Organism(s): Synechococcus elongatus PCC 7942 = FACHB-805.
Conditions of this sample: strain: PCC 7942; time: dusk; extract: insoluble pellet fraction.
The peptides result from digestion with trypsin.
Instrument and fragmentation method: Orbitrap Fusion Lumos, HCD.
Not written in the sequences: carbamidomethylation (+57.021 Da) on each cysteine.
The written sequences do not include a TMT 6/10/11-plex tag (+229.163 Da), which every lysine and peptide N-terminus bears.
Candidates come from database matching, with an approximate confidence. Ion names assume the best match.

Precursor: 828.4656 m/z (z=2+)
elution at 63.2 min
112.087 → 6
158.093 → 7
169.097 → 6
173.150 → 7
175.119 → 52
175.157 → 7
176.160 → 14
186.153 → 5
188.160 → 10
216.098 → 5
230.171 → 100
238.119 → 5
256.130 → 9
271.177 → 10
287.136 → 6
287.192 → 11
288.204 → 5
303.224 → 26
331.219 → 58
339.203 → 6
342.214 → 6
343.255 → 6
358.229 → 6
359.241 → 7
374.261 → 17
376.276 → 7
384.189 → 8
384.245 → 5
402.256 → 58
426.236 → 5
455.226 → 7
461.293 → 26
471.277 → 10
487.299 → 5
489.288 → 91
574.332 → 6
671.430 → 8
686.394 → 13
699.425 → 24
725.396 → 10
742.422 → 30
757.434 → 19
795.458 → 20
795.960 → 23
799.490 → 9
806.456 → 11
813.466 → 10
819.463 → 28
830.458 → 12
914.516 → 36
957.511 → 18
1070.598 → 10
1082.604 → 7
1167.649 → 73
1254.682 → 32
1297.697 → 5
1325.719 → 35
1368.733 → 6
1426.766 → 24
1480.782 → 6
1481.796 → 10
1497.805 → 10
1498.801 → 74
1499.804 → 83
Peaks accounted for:
175.12: y1
288.20: y2
359.24: y3
487.30: y4
574.33: y5
742.42: y7
957.51: y9
1070.60: y10
1167.65: y11
1254.68: y12
1325.72: y13
331.22: b1
402.26: b2
489.29: b3
699.43: b5
914.52: b7
1082.60: b9
1297.70: b11
1368.73: b12
158.09: y1-NH3
271.18: y2-NH3
342.21: y3-NH3
725.40: y7-NH3
384.25: b2-H2O
471.28: b3-H2O
303.22: a1
374.26: a2
461.29: a3
671.43: a5
819.46: parent-H2O 2+
169.10: int PA
216.10: int QS
238.12: int ASP-H2O
256.13: int ASP
287.14: int ASQ
339.20: int PLQ
384.19: int QSPA
426.24: int SPLQ
455.23: int PASQA
112.09: immonium R-NH3
230.17: tag ion
Assignment: TASPLQSPASQALR
Conf.: 0.99
Alternatives: none in contention
PTMs: only the fixed ones
Calculated monoisotopic mass: 1654.9205 Da
Error: -2.3 ppm
Explained intensity: 69%
Cleavages seen: 11 of 13
From protein: Uncharacterized protein (Synpcc7942_1437, Q31NA2)
Organism: Synechococcus elongatus
Precursor neutral mass: 1654.917 Da
Order taken from the database: Q6-S7, P8-A9